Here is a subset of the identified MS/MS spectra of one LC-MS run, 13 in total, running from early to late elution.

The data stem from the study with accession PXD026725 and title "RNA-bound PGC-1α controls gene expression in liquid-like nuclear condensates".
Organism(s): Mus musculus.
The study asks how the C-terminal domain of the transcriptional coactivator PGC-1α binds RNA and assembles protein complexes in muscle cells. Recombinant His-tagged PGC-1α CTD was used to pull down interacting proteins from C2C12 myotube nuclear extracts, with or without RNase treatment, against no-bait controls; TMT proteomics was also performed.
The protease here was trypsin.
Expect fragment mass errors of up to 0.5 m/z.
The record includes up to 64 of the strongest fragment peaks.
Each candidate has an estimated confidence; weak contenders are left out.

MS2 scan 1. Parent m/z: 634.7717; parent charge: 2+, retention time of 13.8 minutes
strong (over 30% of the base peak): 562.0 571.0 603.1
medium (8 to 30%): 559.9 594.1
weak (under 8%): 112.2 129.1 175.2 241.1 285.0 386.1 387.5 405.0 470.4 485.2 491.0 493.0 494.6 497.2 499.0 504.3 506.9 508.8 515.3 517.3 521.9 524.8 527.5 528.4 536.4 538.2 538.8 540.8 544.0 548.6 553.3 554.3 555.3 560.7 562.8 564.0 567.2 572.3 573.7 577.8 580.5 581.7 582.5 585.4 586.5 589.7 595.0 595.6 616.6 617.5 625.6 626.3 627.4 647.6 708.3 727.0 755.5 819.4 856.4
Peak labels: 175.2 y1+ +R | 571.0 y8++ | 386.1 a3+ | 562.0 y8-H2O++ or y4-NH3+
Best match: QREM[Oxidation]EEQM[Oxidation]R (prob. 90%)
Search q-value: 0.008; Order not fixed by the main ion series: R2-M8

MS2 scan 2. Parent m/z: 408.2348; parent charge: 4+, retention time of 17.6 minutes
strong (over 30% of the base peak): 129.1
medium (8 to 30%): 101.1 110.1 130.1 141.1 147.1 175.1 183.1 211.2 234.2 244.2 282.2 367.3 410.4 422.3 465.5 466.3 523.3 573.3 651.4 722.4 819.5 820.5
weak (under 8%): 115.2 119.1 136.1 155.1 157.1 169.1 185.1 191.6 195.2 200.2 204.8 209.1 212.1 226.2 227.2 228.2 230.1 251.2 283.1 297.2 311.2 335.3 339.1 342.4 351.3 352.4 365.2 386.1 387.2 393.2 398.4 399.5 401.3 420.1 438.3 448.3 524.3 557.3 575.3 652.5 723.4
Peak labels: 147.1 y1+ +K | 234.2 y2+ +S | 335.3 y3+ +T | 422.3 y4+ +S | 523.3 y5+ +T | 651.4 y6+ +K | 722.4 y7+ +A | 819.5 y8+ +P | 575.3 y11++ +TTQ | 200.2 b2+ +AK | 297.2 b3+ +P | 129.1 y1-H2O+ | 465.5 y9-H2O++ | 183.1 b2-NH3+ | 410.4 y8++ or b4+ | 524.3 y5+ isotope | 652.5 y6+ isotope | 723.4 y7+ isotope | 820.5 y8+ isotope
Best match: AKPLATTQPAKTSTSK (prob. 99%)
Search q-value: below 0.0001; Order not fixed by the main ion series: A1-K2, L4-A5, T6-Q8

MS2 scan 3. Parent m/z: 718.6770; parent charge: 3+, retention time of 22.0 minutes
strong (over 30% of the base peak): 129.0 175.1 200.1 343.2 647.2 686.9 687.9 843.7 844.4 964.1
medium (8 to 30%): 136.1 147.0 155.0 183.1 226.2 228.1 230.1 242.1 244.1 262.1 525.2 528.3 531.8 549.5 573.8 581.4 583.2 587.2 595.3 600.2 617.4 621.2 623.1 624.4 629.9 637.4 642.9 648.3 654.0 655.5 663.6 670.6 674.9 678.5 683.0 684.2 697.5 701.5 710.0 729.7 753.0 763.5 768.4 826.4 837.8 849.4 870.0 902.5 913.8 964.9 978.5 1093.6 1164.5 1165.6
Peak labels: 175.1 y1+ +R | 849.4 y8+ | 978.5 y9+ +E | 1093.6 y10+ +D | 1164.5 y11+ +A | 583.2 y11++ | 697.5 y13++ +TK | 826.4 y15++ +EE | 870.0 y16++ +S | 913.8 y17++ +S | 964.1 y18++ +T | 228.1 b2+ +NL | 200.1 a2+ | 647.2 y6+ or y12++ | 1165.6 y11+ isotope
Best match: NLTSSEETKADETTASGKER (prob. 99%)
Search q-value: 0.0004; Order not fixed by the main ion series: N1-L2, T8-K9, T13-E19

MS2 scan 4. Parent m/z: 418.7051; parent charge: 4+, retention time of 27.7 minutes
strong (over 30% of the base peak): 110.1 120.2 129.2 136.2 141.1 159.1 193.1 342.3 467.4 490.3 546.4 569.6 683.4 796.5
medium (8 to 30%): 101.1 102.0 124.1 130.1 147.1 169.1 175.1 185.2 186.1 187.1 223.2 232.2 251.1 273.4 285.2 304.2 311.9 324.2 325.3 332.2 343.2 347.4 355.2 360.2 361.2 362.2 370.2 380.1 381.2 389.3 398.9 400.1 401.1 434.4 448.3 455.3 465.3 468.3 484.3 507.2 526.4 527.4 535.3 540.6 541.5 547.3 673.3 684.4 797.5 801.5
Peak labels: 175.1 y1+ +R | 232.2 y2+ +G | 360.2 y3+ +K | 546.4 y5+ +GE | 683.4 y6+ +H | 796.5 y7+ +L | 398.9 y7++ | 467.4 y8++ +H | 569.6 y10++ +GF | 187.1 b2+ +GE | 535.3 b5+ +QGY | 370.2 b7++ +GF | 169.1 b2-H2O+ | 159.1 a2+ | 342.3 y3-H2O+ or y6++ | 110.1 Imm-H | 120.2 Imm-F | 136.2 Imm-Y | 547.3 y5+ isotope | 684.4 y6+ isotope | 797.5 y7+ isotope
Best match: GEQGYGFHLHGEKGR (prob. 99%)
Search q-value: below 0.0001; Order not fixed by the main ion series: G1-E2, Q3-Y5, G6-F7, G11-E12

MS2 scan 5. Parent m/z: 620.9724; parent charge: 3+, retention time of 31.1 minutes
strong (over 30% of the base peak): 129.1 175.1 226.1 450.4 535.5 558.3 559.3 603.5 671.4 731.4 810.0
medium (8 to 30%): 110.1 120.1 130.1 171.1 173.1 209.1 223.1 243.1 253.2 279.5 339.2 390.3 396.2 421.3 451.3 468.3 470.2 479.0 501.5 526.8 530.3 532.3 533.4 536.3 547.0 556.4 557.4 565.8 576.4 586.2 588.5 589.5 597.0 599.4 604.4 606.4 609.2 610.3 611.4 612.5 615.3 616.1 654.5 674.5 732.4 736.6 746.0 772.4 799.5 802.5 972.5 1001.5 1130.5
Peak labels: 175.1 y1+ +R | 421.3 y3+ +MD | 558.3 y4+ +H | 671.4 y5+ +L | 799.5 y6+ +K | 1001.5 y8+ +SD | 501.5 y8++ | 1130.5 y9+ +E | 565.8 y9++ | 736.6 y12++ +NQV | 810.0 y13++ +F | 243.1 b2+ +NK | 390.3 b3+ +F | 731.4 b6+ +NQV | 226.1 b2-NH3+ | 110.1 Imm-H | 120.1 Imm-F | 732.4 b6+ isotope
Best match: NKFNQVESDKLHMDR (prob. 99%)
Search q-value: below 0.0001; Order not fixed by the main ion series: N1-K2, N4-V6, S8-D9, M13-D14

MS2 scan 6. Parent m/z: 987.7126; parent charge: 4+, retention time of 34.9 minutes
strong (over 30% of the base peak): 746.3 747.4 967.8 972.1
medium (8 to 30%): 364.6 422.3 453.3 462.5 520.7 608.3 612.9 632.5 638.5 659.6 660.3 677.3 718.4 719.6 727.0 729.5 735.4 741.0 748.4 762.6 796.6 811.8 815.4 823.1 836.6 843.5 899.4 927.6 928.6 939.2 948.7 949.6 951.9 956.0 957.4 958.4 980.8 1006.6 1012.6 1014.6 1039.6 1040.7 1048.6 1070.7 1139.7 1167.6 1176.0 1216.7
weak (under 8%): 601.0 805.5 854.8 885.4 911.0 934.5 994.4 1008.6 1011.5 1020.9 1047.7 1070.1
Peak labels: 741.0 y20+++ | 746.3 b6+ | 843.5 b7+ +P | 422.3 b7++ | 1039.6 b9+ +PV | 1167.6 b10+ +Q | 612.9 b11++ +G | 727.0 b13++ +EV | 815.4 a7+ | 1011.5 a9+ | 747.4 b6+ isotope | 1040.7 b9+ isotope
Best match: RPQYSNPPVQGEVM[Oxidation]EGADNQGAGEQGRPVRQNM[Oxidation]YR (prob. 90%)
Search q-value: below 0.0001; Order not fixed by the main ion series: R1-N6, P8-V9, E12-V13, M14-E15, G16-R35

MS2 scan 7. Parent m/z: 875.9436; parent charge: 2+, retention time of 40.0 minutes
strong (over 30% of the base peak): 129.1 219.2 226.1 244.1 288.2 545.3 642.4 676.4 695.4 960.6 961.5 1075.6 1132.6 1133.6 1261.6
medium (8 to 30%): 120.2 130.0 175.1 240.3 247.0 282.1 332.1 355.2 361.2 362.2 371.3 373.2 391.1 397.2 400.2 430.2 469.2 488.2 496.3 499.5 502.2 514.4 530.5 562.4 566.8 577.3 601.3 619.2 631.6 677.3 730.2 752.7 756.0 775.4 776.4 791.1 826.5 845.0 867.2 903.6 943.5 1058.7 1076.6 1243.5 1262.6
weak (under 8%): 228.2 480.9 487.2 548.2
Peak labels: 175.1 y1+ +R | 288.2 y2+ +L | 548.2 y4+ +LM[Oxidation] | 961.5 y8+ | 1076.6 y9+ +D | 1133.6 y10+ +G | 1261.6 y11+ +Q | 943.5 y8-H2O+ | 601.3 b5-NH3+ | 867.2 precursor-H2O++ | 1262.6 y11+ isotope
Best match: FDNIQGDAVKDLM[Oxidation]LR (prob. 98%)
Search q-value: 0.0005; Order not fixed by the main ion series: F1-I4, A8-D11, L12-M13

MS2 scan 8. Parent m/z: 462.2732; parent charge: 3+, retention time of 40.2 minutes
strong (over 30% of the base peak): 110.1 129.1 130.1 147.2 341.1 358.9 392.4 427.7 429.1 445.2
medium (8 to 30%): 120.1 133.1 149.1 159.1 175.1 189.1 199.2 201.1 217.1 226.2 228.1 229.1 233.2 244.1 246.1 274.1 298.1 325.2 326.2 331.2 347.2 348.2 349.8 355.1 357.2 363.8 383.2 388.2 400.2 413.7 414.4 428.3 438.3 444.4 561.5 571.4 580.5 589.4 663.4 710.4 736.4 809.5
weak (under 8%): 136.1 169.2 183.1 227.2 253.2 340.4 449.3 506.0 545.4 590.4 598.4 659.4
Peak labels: 147.2 y1+ +K | 246.1 y2+ +V | 347.2 y3+ +T | 659.4 y7+ | 449.3 y9++ +TH | 589.4 b5+ | 363.8 b6++ +H | 392.4 b7++ +G | 427.7 b8++ +A | 129.1 y1-H2O+ | 228.1 y2-H2O+ | 253.2 b2-NH3+ | 400.2 b3-NH3+ | 571.4 b5-H2O+ | 110.1 Imm-H | 120.1 Imm-F | 590.4 b5+ isotope
Best match: IRFATHGAALTVK (prob. 99%)
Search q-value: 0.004; Order not fixed by the main ion series: I1-A4, A9-L10

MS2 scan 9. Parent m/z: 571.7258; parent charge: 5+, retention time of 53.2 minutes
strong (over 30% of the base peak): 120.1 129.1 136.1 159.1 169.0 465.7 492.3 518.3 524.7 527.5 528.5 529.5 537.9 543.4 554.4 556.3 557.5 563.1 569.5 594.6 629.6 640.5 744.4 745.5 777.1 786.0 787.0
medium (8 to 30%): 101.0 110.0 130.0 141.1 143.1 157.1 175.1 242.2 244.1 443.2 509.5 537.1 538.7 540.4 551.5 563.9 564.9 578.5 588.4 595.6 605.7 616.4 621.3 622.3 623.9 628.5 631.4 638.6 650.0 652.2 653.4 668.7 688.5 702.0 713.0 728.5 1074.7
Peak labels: 244.1 y2+ +PK | 528.5 y4+ +KR | 629.6 y5+ +T | 465.7 y8++ +SVD | 509.5 y9++ +S | 1074.7 y10+ +G | 537.9 y10++ | 702.0 y13++ +SQL | 492.3 y14+++ +A | 786.0 y15++ +P | 242.2 b2+ +LK | 543.4 b5+ +TVT | 129.1 y1-H2O+ | 728.5 y14-H2O++ | 744.4 y6+ or b8+
Best match: LKTVTSGGIQSVLPASQLGSSVDTKRPK (prob. 99%)
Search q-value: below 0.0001; Order not fixed by the main ion series: L1-K2, T3-T5, S6-L13, S16-L18, S21-D23, K25-R26, P27-K28

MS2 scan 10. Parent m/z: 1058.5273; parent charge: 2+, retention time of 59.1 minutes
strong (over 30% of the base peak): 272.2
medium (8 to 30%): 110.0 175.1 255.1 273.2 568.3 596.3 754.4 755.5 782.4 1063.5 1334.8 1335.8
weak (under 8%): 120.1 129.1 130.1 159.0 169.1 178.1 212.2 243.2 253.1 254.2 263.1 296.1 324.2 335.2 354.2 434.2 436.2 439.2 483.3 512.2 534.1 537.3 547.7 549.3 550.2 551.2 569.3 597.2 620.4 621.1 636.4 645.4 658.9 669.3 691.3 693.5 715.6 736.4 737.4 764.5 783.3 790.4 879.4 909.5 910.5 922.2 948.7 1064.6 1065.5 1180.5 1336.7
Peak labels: 175.1 y1+ +R | 272.2 y2+ +P | 1334.8 y14+ | 243.2 b2+ +IE | 596.3 b5+ +TDH | 782.4 b6+ +W | 879.4 b7+ +P | 254.2 y2-H2O+ | 255.1 y2-NH3+ | 568.3 a5+ | 754.4 a6+ | 110.0 Imm-H | 159.0 Imm-W | 597.2 b5+ isotope | 783.3 b6+ isotope | 1335.8 y14+ isotope
Best match: IETDHWPGPPSLAAVGTDPR (prob. 90%)
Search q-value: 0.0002; Order not fixed by the main ion series: I1-E2, T3-H5, G8-D18

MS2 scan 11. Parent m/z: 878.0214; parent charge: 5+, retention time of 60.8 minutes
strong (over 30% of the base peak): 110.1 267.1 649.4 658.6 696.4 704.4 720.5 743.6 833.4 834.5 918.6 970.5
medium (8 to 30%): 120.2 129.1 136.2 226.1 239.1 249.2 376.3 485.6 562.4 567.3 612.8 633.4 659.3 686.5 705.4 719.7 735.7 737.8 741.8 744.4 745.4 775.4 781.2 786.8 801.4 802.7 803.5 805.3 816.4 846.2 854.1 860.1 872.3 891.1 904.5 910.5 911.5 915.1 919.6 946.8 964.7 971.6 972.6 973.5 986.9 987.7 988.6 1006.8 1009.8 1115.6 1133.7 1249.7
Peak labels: 376.3 y3+ +NSR | 562.4 y5+ +SV | 633.4 y6+ +A | 704.4 y7+ +A | 833.4 y8+ +E | 970.5 y9+ +H | 1133.7 y10+ +Y | 567.3 y10++ | 720.5 y19+++ | 267.1 b2+ +HE | 816.4 b7+ | 854.1 b15++ | 918.6 b16++ +E | 743.6 b20+++ | 249.2 b2-H2O+ | 239.1 a2+ | 1115.6 y20++ or y10-H2O+ | 110.1 Imm-H | 120.2 Imm-F | 136.2 Imm-Y | 705.4 y7+ isotope | 971.6 y9+ isotope
Best match: HEAFESDLAAHQDRVEHIAALAQELNELDYHEAASVNSR (prob. 99%)
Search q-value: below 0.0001; Order not fixed by the main ion series: H1-E2, A3-D7, L8-V15, H17-A20, L21-D29, S35-V36, N37-R39

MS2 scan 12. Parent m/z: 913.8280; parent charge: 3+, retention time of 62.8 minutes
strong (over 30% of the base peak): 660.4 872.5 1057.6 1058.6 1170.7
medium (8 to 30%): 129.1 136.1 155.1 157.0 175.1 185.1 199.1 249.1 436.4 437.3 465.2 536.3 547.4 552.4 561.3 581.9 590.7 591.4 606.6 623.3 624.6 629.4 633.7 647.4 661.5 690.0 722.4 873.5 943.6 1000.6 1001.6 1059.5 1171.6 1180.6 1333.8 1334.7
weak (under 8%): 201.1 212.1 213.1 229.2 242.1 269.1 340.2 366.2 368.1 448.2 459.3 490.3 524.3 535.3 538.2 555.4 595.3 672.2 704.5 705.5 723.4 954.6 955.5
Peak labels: 175.1 y1+ +R | 490.3 y4+ +TLT | 561.3 y5+ +A | 660.4 y6+ +V | 872.5 y8+ +PD | 943.6 y9+ +A | 1000.6 y10+ +G | 1057.6 y11+ +G | 1170.7 y12+ +I | 1333.8 y13+ +Y | 185.1 b2+ +SP | 242.1 b3+ +G | 552.4 b6+ +PNV | 623.3 b7+ +A | 722.4 b8+ +V | 1180.6 b12+ | 590.7 b12++ | 647.4 b13++ +I | 535.3 b6-NH3+ | 705.5 b8-NH3+ | 595.3 a7+ | 157.0 a2+ or y1-H2O+ | 136.1 Imm-Y | 661.5 y6+ isotope | 873.5 y8+ isotope | 1001.6 y10+ isotope | 1058.6 y11+ isotope | 1171.6 y12+ isotope | 1334.7 y13+ isotope
Best match: SPGPNVAVNTKDIIYIGGAPDVATLTR (prob. 99%)
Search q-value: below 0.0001; Order not fixed by the main ion series: S1-P2, P4-V6, N9-D12, P20-D21, T24-T26

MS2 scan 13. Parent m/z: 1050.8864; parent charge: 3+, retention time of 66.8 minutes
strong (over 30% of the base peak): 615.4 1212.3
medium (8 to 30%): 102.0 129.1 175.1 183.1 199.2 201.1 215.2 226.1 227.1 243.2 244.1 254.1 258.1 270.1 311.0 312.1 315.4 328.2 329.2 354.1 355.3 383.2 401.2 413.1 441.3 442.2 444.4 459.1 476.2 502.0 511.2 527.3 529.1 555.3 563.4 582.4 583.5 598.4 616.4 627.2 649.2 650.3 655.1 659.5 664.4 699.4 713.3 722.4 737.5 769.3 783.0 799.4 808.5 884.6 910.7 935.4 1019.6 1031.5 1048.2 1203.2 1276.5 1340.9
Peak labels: 175.1 y1+ +R | 615.4 y4+ +HFR | 884.6 y16++ | 935.4 y17++ +T | 1048.2 y19++ +II | 1276.5 y23++ | 401.2 b4+ | 713.3 y5-NH3+ | 254.1 b3-H2O+ | 383.2 b4-H2O+ | 511.2 b6-H2O+ | 582.4 b7-H2O+ | 699.4 y12++ or y19+++ | 808.5 b9-H2O+ or y22+++ | 616.4 y4+ isotope
Best match: ASLEAGAEPETIITSGLISPEGLAIDHFRR (prob. 90%)
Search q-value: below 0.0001; Order not fixed by the main ion series: A1-E4, A5-A7, E8-T11, S15-D26, H27-R29